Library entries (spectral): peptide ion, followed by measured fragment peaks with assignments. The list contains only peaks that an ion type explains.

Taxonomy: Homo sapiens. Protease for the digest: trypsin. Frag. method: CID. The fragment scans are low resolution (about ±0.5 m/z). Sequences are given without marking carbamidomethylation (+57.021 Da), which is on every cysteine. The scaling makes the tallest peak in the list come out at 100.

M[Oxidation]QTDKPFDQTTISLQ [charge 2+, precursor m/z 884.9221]
347.25 31 y_3+
620.26 19 b_5+
662.54 30 y_6+
864.36 20 b_7+
979.60 19 b_8+
1149.84 21 y_10+
1208.49 17 b_10+
1422.79 100 b_12+
1423.79 65 b_12+ isotope
P(correct): 99%